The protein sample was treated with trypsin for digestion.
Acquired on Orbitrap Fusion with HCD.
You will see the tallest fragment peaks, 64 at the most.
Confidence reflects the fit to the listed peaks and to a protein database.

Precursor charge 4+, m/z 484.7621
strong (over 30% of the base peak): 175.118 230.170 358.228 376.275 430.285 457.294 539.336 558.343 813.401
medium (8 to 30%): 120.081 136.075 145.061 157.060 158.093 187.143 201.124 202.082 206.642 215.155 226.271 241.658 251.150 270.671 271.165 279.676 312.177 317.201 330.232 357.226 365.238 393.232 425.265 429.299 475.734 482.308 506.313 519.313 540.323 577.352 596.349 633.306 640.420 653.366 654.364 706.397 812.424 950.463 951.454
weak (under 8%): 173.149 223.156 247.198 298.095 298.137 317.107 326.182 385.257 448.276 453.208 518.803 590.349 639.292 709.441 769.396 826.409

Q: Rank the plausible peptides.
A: [TMT6plex]-QVTLSDLHC[Carbamidomethyl]LDLHR
How sure: 99%

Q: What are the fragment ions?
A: 175.118 (y1), 312.177 (y2), 425.265 (y3), 653.366 (y5), 813.401 (y6), 950.463 (y7), 475.734 (y7^2), 633.306 (y10^2), 358.228 (b1), 457.294 (b2), 558.343 (b3), 158.093 (y1-NH3), 330.232 (a1), 429.299 (a2), 453.208 (int(SDLH)), 230.170 (whole tag)